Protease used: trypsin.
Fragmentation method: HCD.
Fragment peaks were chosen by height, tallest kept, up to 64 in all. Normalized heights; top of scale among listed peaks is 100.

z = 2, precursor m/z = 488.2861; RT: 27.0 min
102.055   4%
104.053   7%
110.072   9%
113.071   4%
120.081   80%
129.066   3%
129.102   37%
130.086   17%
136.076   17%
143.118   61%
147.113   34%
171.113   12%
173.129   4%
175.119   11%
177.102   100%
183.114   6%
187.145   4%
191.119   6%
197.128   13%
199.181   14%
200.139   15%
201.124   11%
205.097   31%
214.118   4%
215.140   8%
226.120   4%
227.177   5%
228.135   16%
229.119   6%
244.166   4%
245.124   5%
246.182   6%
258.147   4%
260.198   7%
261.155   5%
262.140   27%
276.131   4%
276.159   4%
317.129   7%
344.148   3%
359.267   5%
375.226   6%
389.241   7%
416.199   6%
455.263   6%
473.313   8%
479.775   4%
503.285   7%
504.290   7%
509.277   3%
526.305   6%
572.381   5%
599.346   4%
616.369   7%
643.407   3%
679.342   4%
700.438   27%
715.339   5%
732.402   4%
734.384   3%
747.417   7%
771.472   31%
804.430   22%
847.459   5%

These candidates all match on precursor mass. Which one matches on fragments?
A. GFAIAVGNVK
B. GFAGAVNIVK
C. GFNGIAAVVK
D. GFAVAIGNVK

The answer is B.

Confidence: 0.99
Peak assignments: y_1 = 147.113, y_2 = 246.182, y_3 = 359.267, y_4 = 473.313, y_5 = 572.381, y_6 = 643.407, y_7 = 700.438, y_8 = 771.472, b_2 = 205.097, b_3 = 276.131, y_1-H2O = 129.102, y_1-NH3 = 130.086, a_2 = 177.102, prec-NH3^2 = 479.775, internal-AG = 129.066, internal-AV-CO = 143.118, internal-AV = 171.113, internal-NI-CO = 200.139, internal-VN = 214.118, internal-NI = 228.135, immonium F = 120.081